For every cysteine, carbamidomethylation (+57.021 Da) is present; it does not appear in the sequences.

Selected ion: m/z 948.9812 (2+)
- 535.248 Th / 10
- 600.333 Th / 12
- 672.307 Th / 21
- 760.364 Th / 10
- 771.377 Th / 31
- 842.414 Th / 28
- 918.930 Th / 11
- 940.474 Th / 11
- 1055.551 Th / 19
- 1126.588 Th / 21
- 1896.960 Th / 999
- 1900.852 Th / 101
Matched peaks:
b5: 535.248
y5: 600.333
b6: 672.307
y6: 760.364
b7: 771.377
b8: 842.414
prec-17^2+: 940.474
y9: 1055.551
y10: 1126.588
prec: 1896.960
Best hit: STFQAHVAPVVCPEQVK
Assignment confidence: 90%
Theoretical neutral mass: 1895.9564 Da
Precursor mass error: -4.5 ppm
Cleavages seen: 6 of 16
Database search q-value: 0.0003
Source protein: Protein IMPACT (Impact, O55091)
Location: 183-199
Neutral mass: 1895.948 Da

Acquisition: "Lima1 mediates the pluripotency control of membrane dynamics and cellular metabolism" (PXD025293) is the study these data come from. Derived from Mus musculus. The proteins underwent trypsin digestion. The spectra were recorded on timsTOF Pro. Charge deconvolution was applied to those fragments whose charge was readable.